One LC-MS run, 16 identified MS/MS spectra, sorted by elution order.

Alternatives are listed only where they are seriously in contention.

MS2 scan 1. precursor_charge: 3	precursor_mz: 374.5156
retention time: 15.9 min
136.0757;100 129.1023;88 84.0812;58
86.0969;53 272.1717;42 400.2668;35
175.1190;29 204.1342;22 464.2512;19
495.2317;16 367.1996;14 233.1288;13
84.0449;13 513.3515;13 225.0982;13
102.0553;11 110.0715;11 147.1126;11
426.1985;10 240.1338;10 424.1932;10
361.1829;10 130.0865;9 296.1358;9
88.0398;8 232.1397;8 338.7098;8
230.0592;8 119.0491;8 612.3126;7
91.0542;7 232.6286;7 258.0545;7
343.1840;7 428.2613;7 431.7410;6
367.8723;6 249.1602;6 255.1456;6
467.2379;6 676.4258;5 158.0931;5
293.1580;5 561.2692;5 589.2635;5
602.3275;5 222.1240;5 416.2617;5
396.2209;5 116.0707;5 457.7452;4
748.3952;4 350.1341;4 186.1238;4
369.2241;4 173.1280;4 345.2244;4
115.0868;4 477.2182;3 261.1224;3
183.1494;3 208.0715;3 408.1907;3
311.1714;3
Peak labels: 147.1126: y1, 204.1342: y2, 367.1996: y3, 464.2512: y4, 232.6286: y4(2+), 225.0982: b2, 296.1358: b3, 424.1932: b5, 495.2317: b6, 129.1023: y1-18, 130.0865: y1-17, 186.1238: y2-18, 477.2182: b6-18, 467.2379: a6, 561.2692: p(2+), 84.0812: imm. K-17, 110.0715: imm. H, 136.0757: imm. Y
Best candidate: SHAAGAYPYGK (99%)
Calculated monoisotopic mass: 1120.5302 Da | Bonds covered: 8 of 10 | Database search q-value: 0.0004 | Protein match: Uncharacterized protein (MEDL_47722, A0A8S3TN38) | Location: 1506-1516

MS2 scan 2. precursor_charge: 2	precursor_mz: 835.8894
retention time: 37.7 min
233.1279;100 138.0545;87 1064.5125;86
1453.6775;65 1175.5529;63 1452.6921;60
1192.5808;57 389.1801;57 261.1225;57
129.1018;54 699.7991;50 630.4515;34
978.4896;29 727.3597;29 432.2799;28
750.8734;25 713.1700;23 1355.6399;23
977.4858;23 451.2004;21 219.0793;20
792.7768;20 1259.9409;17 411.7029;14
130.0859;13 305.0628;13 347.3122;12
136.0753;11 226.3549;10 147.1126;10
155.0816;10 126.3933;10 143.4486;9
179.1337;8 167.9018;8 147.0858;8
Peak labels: 147.1126: y1, 432.2799: y4, 977.4858: y10, 1064.5125: y11, 1192.5808: y12, 1355.6399: y13, 1452.6921: y14, 219.0793: b2, 129.1018: y1-18, 130.0859: y1-17, 1175.5529: y12-17, 155.0816: b2-64, 389.1801: internal PYQ, 136.0753: imm. Y
Best candidate: AM[+15.9949]PYQSGGTNTDTAIK (90%)
Calculated monoisotopic mass: 1669.7618 Da | Bonds covered: 7 of 15 | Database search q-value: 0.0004 | Protein match: COL6A (MEDL_15812, A0A8S3QWQ5) | Location: 362-377

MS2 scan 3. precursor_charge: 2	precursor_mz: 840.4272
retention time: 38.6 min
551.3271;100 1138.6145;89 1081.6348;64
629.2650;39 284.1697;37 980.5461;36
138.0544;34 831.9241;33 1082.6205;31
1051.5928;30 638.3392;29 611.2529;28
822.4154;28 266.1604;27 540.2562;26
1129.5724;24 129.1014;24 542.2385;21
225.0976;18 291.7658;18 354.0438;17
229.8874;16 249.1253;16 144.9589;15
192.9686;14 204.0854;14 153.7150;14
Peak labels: 284.1697: y2, 551.3271: y5, 980.5461: y9, 1051.5928: y10, 1138.6145: y11, 638.3392: y12(2+), 629.2650: b5, 129.1014: y1-18, 266.1604: y2-18, 611.2529: b5-18, 249.1253: a2, 225.0976: internal HS
Best candidate: EFQHSALQTSPGIHK (90%)
Calculated monoisotopic mass: 1678.8427 Da | Bonds covered: 6 of 14 | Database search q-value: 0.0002 | Protein match: NCKAP1 (MEDL_45277, A0A8S3TV25) | Location: 283-297

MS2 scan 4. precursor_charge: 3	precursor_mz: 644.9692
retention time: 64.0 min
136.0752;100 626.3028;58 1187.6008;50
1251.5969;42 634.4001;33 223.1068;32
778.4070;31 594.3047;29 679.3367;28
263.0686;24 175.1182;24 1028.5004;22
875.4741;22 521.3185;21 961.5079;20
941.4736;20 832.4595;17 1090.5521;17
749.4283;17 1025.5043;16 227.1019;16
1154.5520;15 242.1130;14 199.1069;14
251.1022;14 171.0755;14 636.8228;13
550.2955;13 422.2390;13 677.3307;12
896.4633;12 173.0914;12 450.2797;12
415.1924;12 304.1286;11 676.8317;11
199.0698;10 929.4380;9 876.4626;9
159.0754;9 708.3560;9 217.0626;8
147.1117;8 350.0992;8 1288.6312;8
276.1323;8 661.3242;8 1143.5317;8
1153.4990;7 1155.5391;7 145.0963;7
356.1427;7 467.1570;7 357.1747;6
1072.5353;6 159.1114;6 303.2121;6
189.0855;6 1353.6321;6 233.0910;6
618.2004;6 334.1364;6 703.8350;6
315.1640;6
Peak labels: 175.1182: y1, 303.2121: y2, 450.2797: y3, 521.3185: y4, 634.4001: y5, 749.4283: y6, 896.4633: y7, 1025.5043: y8, 1154.5520: y9, 1251.5969: y10, 626.3028: y10(2+), 676.8317: y11(2+), 159.0754: b2, 832.4595: y7-64, 961.5079: y8-64, 1090.5521: y9-64, 1187.6008: y10-64, 594.3047: y10-64(2+), 703.8350: y12-17(2+), 304.1286: b3-18, 356.1427: internal PEE, 618.2004: internal PEEM[+15.9949]D, 136.0752: imm. Y, 677.3307: y11(2+)+i
Best candidate: ASYSTATPEEM[+15.9949]DLAFKR (99%)
Calculated monoisotopic mass: 1931.8935 Da | Bonds covered: 12 of 16 | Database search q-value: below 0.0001 | Protein match: Kynurenine/alpha-aminoadipate aminotransferase, mitochondrial (MEDL_25957, A0A8S3RZ12) | Location: 399-415

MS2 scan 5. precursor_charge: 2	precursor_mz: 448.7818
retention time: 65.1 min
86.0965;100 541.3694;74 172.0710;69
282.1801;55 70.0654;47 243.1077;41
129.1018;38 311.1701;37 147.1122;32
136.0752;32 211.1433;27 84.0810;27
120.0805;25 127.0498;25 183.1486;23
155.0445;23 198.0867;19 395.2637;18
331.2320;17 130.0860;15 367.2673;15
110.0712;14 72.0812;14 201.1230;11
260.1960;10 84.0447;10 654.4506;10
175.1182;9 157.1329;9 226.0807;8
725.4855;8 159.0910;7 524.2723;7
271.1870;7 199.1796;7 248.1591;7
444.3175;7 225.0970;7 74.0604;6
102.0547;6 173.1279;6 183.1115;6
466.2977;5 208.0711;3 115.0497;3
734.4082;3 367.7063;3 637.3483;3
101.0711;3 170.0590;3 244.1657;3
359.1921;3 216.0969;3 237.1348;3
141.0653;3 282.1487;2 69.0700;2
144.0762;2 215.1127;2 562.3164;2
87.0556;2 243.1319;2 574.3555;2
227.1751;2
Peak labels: 147.1122: y1, 260.1960: y2, 331.2320: y3, 444.3175: y4, 541.3694: y5, 271.1870: y5(2+), 654.4506: y6, 725.4855: y7, 172.0710: b2, 243.1077: b3, 129.1018: y1-18, 130.0860: y1-17, 155.0445: b2-17, 225.0970: b3-18, 226.0807: b3-17, 144.0762: a2, 215.1127: a3, 183.1486: internal LP-28, 211.1433: internal LP, 282.1801: internal ALP, 395.2637: internal ALPL, 70.0654: imm. P, 84.0810: imm. K-17, 86.0965: imm. L/I, 87.0556: imm. N
Best candidate: GNALPLAIK (99%)
Calculated monoisotopic mass: 895.5491 Da | Bonds covered: 7 of 8 | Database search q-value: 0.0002 | Protein match: PLXNA (MEDL_1020, A0A8S3PQ76) | Location: 1302-1310

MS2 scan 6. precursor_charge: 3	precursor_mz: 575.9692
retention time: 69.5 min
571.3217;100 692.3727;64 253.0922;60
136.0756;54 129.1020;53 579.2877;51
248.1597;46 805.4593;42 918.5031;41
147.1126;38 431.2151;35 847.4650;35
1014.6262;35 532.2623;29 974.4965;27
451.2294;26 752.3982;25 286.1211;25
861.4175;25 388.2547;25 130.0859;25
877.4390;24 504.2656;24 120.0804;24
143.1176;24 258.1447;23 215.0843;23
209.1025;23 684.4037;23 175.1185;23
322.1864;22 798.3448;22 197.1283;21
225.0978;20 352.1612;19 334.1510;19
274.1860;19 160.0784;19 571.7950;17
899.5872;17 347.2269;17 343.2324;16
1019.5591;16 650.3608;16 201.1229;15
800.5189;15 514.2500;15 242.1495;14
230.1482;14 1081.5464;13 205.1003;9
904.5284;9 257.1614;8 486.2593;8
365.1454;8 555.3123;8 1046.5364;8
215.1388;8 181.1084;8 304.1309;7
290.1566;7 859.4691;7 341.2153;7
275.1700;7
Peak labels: 147.1126: y1, 275.1700: y2, 388.2547: y3, 752.3982: y6, 1081.5464: y9, 532.2623: b5, 861.4175: b8, 431.2151: b8(2+), 974.4965: b9, 129.1020: y1-18, 130.0859: y1-17, 257.1614: y2-18, 258.1447: y2-17, 847.4650: y7-18, 290.1566: b3-18, 514.2500: b5-18, 579.2877: b11-18(2+), 143.1176: a2, 504.2656: a5, 365.1454: internal NSY, 136.0756: imm. Y
Best candidate: GLHSHITDINSYLQK (99%)
Calculated monoisotopic mass: 1724.8846 Da | Bonds covered: 7 of 14 | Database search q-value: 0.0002 | Protein match: PSMD7 (MEDL_22434, A0A8S3RNU0) | Location: 125-139

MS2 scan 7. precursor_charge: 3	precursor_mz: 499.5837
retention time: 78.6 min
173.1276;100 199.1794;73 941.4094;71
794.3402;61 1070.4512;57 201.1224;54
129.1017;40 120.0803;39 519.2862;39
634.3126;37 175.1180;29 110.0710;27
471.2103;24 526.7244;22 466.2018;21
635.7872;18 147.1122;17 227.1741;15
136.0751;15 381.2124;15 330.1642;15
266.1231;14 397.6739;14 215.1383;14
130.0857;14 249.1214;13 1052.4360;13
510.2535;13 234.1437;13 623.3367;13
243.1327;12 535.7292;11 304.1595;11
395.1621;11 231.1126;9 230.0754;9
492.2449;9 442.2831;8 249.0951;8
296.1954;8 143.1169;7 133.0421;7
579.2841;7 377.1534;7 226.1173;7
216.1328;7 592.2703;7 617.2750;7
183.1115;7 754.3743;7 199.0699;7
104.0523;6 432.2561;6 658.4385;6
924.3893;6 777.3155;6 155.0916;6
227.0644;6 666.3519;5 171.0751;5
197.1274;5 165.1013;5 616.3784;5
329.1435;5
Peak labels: 175.1180: y1, 304.1595: y2, 432.2561: y3, 519.2862: y4, 634.3126: y5, 794.3402: y6, 397.6739: y6(2+), 941.4094: y7, 471.2103: y7(2+), 1070.4512: y8, 535.7292: y8(2+), 592.2703: y9(2+), 635.7872: y10(2+), 227.1741: b2, 777.3155: y6-17, 924.3893: y7-17, 1052.4360: y8-18, 526.7244: y8-18(2+), 296.1954: b3-18, 199.1794: a2, 173.1276: internal LS-28, 183.1115: internal LS-18, 201.1224: internal LS, 215.1383: internal LE-28, 216.1328: internal SK, 243.1327: internal LE, 330.1642: internal SLE, 120.0803: imm. F, 133.0421: imm. C(cam)
Best candidate: LLSLEFC[+57.0215]DSKER (99%)
Calculated monoisotopic mass: 1495.7341 Da | Bonds covered: 10 of 11 | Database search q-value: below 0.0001 | Protein match: Small ribosomal subunit protein uS15m (MEDL_26192, A0A8S3S193) | Location: 115-126

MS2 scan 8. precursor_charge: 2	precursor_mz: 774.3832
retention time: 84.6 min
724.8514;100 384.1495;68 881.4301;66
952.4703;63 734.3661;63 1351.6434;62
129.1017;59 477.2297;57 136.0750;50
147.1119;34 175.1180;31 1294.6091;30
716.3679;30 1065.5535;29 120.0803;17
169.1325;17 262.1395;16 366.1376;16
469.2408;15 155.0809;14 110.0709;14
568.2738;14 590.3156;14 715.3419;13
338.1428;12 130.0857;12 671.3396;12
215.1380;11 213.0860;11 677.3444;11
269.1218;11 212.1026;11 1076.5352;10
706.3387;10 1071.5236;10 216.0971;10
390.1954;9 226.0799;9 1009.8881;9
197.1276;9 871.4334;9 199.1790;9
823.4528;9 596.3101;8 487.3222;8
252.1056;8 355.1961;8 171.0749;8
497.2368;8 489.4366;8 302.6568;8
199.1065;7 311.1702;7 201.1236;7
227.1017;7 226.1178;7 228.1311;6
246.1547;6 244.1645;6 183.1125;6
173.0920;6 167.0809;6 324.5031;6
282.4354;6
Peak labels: 147.1119: y1, 262.1395: y2, 390.1954: y3, 477.2297: y4, 590.3156: y5, 677.3444: y6, 734.3661: y7, 881.4301: y8, 952.4703: y9, 1065.5535: y10, 1294.6091: y13, 1351.6434: y14, 724.8514: y15(2+), 197.1276: b2, 311.1702: b4, 596.3101: b7, 871.4334: b10, 129.1017: y1-18, 130.0857: y1-17, 169.1325: a2, 155.0809: internal PG, 183.1125: internal SI-18, 201.1236: internal SI, 212.1026: internal PGG, 216.0971: internal SQ, 269.1218: internal PGGG, 384.1495: internal PGGGD, 497.2368: internal PGGGDL, 120.0803: imm. F
Best candidate: VPGGGDLAFGSISQDK (90%)
Calculated monoisotopic mass: 1546.7627 Da | Bonds covered: 14 of 15 | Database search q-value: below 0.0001 | Protein match: Polypeptide N-acetylgalactosaminyltransferase (MEDL_2919, A0A8S3PXW3) | Location: 458-473

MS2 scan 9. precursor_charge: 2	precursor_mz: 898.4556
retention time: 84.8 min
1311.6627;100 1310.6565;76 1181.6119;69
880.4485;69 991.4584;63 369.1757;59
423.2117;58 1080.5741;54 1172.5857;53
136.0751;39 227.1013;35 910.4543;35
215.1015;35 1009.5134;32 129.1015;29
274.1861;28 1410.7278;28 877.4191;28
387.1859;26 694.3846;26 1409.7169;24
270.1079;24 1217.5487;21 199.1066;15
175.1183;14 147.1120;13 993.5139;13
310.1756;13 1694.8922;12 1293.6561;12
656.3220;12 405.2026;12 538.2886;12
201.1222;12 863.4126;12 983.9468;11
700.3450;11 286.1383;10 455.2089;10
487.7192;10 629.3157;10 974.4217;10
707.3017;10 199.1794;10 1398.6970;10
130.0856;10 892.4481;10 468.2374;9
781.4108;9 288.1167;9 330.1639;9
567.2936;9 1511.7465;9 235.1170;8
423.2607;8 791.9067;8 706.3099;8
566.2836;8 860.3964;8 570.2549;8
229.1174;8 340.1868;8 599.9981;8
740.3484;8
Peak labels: 175.1183: y1, 274.1861: y2, 694.3846: y5, 880.4485: y7, 1181.6119: y10, 1310.6565: y11, 1409.7169: y12, 215.1015: b2, 286.1383: b3, 387.1859: b4, 369.1757: b4-18, 201.1222: internal TV, 229.1174: internal VE, 270.1079: internal DAT-18, 288.1167: internal DAT, 330.1639: internal TVE, 136.0751: imm. Y, 1311.6627: y11+i, 1410.7278: y12+i
Best candidate: VDATVETSLGEKYEVR (99%)
Calculated monoisotopic mass: 1794.9000 Da | Bonds covered: 9 of 15 | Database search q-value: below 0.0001 | Protein match: Protein disulfide-isomerase (MEDL_49254, A0A8S3TYR7) | Location: 81-96

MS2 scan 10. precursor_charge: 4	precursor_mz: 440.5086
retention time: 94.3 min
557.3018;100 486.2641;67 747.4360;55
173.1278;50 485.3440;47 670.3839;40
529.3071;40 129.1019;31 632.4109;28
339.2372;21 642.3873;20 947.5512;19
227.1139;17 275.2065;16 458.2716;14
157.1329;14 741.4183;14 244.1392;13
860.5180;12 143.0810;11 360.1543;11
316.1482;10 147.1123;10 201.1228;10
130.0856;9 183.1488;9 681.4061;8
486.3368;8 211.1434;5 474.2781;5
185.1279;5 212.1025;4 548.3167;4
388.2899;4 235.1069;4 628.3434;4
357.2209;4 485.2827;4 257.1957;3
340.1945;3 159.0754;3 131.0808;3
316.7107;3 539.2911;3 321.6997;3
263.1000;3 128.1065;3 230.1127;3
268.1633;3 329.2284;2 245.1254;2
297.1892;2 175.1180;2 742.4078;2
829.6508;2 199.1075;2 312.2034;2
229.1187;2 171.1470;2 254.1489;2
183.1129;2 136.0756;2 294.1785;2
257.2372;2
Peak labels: 147.1123: y1, 275.2065: y2, 388.2899: y3, 485.3440: y4, 632.4109: y5, 316.7107: y5(2+), 747.4360: y6, 860.5180: y7, 947.5512: y8, 474.2781: y8(2+), 244.1392: b2, 357.2209: b3, 486.2641: b4, 557.3018: b5, 670.3839: b6, 741.4183: b7, 129.1019: y1-18, 130.0856: y1-17, 257.1957: y2-18, 227.1139: b2-17, 340.1945: b3-17, 539.2911: b5-18, 329.2284: a3, 458.2716: a4, 529.3071: a5, 642.3873: a6, 131.0808: internal AS-28, 143.0810: internal AA, 157.1329: internal AL-28, 159.0754: internal AS, 173.1278: internal SI-28, 183.1129: internal SI-18, 183.1488: internal PL-28, 185.1279: internal AL, 201.1228: internal SI, 211.1434: internal PL, 212.1025: internal AAS-18, 229.1187: internal ID, 230.1127: internal AAS, 235.1069: internal DF-28, 245.1254: internal FP, 263.1000: internal DF, 316.1482: internal SID, 339.2372: internal PLK, 360.1543: internal DFP
Best candidate: SRIEALAASIDFPLKK (99%)
Calculated monoisotopic mass: 1758.0040 Da | Bonds covered: 14 of 15 | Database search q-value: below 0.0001 | Protein match: CAAX prenyl protease (MEDL_49156, A0A8S3TYI6) | Location: 225-240

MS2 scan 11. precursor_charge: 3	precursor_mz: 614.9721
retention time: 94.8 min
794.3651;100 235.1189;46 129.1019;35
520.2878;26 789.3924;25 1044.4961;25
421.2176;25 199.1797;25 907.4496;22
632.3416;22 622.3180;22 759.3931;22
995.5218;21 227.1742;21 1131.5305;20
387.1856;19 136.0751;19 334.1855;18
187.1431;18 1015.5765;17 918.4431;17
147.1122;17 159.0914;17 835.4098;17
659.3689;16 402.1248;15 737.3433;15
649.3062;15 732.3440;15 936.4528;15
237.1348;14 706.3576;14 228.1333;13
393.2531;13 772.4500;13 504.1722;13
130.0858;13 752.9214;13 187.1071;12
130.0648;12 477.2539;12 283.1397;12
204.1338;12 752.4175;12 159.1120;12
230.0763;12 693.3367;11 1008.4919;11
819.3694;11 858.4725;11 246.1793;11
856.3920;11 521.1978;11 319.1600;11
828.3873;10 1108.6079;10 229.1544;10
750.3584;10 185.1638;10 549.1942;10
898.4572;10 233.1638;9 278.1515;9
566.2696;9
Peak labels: 147.1122: y1, 246.1793: y2, 622.3180: y5, 737.3433: y6, 794.3651: y7, 907.4496: y8, 1008.4919: y9, 187.1071: b2, 421.2176: b4, 520.2878: b5, 706.3576: b6, 835.4098: b7, 936.4528: b8, 129.1019: y1-18, 130.0858: y1-17, 229.1544: y2-17, 918.4431: b8-18, 159.1120: a2, 334.1855: internal PHV, 387.1856: internal TLGD, 402.1248: internal GDND, 649.3062: internal PHVWE, 750.3584: internal PHVWET, 159.0914: imm. W
Best candidate: VSPHVWETLGDNDFVK (99%)
Calculated monoisotopic mass: 1841.8948 Da | Bonds covered: 11 of 15 | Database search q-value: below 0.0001 | Protein match: phosphoenolpyruvate carboxykinase (GTP) (MEDL_62354, A0A8S3UX75) | Location: 241-256

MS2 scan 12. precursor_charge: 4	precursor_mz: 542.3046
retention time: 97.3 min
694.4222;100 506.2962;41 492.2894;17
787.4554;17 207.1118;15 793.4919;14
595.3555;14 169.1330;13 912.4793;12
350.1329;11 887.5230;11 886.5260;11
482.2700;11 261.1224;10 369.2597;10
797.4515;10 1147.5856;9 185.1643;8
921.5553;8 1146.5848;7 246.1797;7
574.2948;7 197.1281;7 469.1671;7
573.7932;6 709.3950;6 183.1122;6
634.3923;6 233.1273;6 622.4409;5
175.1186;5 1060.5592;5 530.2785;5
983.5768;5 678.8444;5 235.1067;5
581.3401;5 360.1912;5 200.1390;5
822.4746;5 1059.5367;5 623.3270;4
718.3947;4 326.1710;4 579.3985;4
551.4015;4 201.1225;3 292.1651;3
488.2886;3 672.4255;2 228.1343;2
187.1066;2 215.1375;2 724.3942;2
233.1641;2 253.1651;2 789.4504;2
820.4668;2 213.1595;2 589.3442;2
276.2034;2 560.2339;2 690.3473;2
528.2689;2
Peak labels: 246.1797: y2, 506.2962: y4, 634.3923: y5, 797.4515: y6, 912.4793: y7, 530.2785: y8(2+), 1146.5848: y9, 573.7932: y9(2+), 623.3270: y10(2+), 213.1595: b2, 369.2597: b3, 579.3985: b5, 694.4222: b6, 793.4919: b7, 921.5553: b8, 488.2886: y4-18, 678.8444: y11-17(2+), 185.1643: a2, 551.4015: a5, 187.1066: internal VS, 200.1390: internal VQ-28, 207.1118: internal SF-28, 228.1343: internal VQ, 233.1273: internal PY-28, 235.1067: internal SF, 261.1224: internal PY, 292.1651: internal YK, 326.1710: internal PLD, 350.1329: internal SFD, 360.1912: internal PYV, 482.2700: internal RPLD, 574.2948: y9(2+)+i, 1147.5856: y9+i
Best candidate: VIRPLDVQVSFDYKPYVK (99%)
Calculated monoisotopic mass: 2165.1885 Da | Bonds covered: 13 of 17 | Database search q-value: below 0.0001 | Protein match: CAND1 (MEDL_44298, A0A8S3TDR3) | Location: 546-563

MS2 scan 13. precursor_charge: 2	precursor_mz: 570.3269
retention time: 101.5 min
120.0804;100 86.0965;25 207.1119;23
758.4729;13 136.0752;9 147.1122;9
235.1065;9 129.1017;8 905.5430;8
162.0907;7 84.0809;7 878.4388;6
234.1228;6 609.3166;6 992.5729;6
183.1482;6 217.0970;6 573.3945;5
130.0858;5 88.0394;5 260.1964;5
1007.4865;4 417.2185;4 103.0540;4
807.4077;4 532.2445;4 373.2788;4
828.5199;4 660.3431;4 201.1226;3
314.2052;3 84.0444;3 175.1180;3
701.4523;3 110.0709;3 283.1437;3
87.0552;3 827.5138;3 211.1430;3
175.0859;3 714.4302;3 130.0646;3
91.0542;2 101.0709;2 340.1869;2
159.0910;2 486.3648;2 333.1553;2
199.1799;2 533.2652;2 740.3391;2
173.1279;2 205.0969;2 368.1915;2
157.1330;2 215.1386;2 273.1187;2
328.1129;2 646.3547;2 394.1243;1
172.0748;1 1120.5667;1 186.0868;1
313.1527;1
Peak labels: 147.1122: y1, 260.1964: y2, 373.2788: y3, 486.3648: y4, 573.3945: y5, 701.4523: y6, 758.4729: y7, 905.5430: y8, 992.5729: y9, 235.1065: b2, 129.1017: y1-18, 130.0858: y1-17, 217.0970: b2-18, 207.1119: a2, 173.1279: internal SL-28, 186.0868: internal GQ, 201.1226: internal SL, 205.0969: internal FG, 273.1187: internal GQS, 314.2052: internal SLL, 333.1553: internal FGQ, 84.0444: imm. Q-17, 84.0809: imm. K-17, 86.0965: imm. L/I, 101.0709: imm. Q, 120.0804: imm. F
Best candidate: FSFGQSLLIK (99%)
Calculated monoisotopic mass: 1138.6386 Da | Bonds covered: 9 of 9 | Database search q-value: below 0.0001 | Protein match: Saccharopine dehydrogenase-like oxidoreductase (MEDL_48188, A0A8S3TPZ8) | Location: 235-244

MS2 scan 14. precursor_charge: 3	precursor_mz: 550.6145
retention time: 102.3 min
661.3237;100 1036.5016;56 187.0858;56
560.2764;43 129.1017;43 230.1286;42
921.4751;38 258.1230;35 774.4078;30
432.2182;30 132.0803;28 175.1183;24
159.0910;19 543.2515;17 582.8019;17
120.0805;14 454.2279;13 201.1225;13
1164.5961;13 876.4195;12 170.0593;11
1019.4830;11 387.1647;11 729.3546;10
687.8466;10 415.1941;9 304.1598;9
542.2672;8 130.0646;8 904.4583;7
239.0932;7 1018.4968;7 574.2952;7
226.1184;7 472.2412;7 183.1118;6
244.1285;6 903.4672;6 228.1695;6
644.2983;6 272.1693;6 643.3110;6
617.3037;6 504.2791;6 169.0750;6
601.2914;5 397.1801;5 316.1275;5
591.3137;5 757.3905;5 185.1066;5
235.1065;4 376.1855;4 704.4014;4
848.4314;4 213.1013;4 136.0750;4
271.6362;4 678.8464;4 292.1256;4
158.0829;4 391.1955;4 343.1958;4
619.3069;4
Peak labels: 175.1183: y1, 304.1598: y2, 432.2182: y3, 560.2764: y4, 661.3237: y5, 774.4078: y6, 921.4751: y7, 1036.5016: y8, 1164.5961: y9, 582.8019: y9(2+), 258.1230: b2, 387.1647: b3, 729.3546: b6, 876.4195: b7, 415.1941: y3-17, 542.2672: y4-18, 543.2515: y4-17, 271.6362: y4-18(2+), 643.3110: y5-18, 644.2983: y5-17, 903.4672: y7-18, 1018.4968: y8-18, 1019.4830: y8-17, 687.8466: y11-18(2+), 601.2914: b10-17(2+), 230.1286: a2, 848.4314: a7, 228.1695: internal VK, 244.1285: internal KD, 316.1275: internal WE, 343.1958: internal VKD, 376.1855: internal DFL, 391.1955: internal KDF, 472.2412: internal EVKD, 504.2791: internal KDFL, 120.0805: imm. F, 159.0910: imm. W
Best candidate: AWEVKDFLTQQER (99%)
Calculated monoisotopic mass: 1648.8209 Da | Bonds covered: 11 of 12 | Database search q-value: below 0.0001

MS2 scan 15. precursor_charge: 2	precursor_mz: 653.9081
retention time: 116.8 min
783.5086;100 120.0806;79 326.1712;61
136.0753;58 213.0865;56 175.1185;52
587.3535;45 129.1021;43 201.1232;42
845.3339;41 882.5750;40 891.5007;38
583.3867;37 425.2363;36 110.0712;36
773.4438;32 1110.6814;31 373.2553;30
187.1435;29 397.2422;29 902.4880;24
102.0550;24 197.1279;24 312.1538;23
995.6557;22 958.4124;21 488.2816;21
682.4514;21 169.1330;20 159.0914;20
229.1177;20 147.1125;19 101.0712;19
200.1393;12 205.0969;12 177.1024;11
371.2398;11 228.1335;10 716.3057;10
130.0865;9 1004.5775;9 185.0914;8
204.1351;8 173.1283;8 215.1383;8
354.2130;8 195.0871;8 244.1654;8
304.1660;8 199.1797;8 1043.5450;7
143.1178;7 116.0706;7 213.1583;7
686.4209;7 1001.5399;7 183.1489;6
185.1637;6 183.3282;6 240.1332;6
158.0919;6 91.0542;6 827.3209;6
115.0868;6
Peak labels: 175.1185: y1, 371.2398: y3, 583.3867: y5, 682.4514: y6, 783.5086: y7, 882.5750: y8, 995.6557: y9, 1110.6814: y10, 197.1279: b2, 312.1538: b3, 425.2363: b4, 158.0919: y1-17, 354.2130: y3-17, 169.1330: a2, 397.2422: a4, 326.1712: internal PDL
Best candidate: VPDLVTVVLPVR (99%)
Calculated monoisotopic mass: 1305.8020 Da | Bonds covered: 8 of 11 | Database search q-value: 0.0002

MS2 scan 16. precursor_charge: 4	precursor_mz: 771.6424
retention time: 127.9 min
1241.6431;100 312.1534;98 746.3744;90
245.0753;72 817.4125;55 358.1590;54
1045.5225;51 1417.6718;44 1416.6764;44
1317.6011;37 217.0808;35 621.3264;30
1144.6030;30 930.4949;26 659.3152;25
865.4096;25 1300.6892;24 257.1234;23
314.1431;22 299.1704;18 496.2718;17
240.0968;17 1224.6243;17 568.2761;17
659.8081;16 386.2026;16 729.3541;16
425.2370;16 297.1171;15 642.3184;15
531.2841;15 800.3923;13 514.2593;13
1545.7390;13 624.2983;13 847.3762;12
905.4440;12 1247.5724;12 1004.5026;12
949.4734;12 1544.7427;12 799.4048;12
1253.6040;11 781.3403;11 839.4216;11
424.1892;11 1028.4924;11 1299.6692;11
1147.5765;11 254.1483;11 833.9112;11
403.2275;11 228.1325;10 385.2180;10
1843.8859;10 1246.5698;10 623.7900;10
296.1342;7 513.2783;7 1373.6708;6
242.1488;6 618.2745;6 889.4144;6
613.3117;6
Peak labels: 403.2275: y3, 531.2841: y4, 746.3744: y6, 817.4125: y7, 930.4949: y8, 1045.5225: y9, 1241.6431: y11, 621.3264: y11(2+), 245.0753: b2, 358.1590: b3, 618.2745: b5, 781.3403: b6, 1246.5698: b10, 623.7900: b10(2+), 1317.6011: b11, 1416.6764: b12, 1544.7427: b13, 865.4096: b15(2+), 385.2180: y3-18, 386.2026: y3-17, 513.2783: y4-18, 514.2593: y4-17, 642.3184: y5-17, 729.3541: y6-17, 799.4048: y7-18, 800.3923: y7-17, 1028.4924: y9-17, 1224.6243: y11-17, 1253.6040: b11-64, 217.0808: a2, 228.1325: internal VQ, 257.1234: internal QQ, 299.1704: internal QAV, 312.1534: internal PVD, 314.1431: internal QQG, 424.1892: internal IM[+15.9949]Y, 425.2370: internal IPVD, 496.2718: internal PVDLA, 1247.5724: b10+i, 1417.6718: b12+i, 1545.7390: b13+i
Best candidate: DELIM[+15.9949]YLSHQAVQQGIPVDLASQQQQK (99%)
Calculated monoisotopic mass: 3082.5393 Da | Bonds covered: 16 of 26 | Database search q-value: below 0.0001 | Protein match: peptidylprolyl isomerase (MEDL_39664, A0A8S3T477) | Location: 112-138

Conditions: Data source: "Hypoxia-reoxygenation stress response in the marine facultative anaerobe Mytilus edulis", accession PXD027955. Organism: Mytilus edulis. Proteolysis: trypsin. Spectrometer: Q Exactive.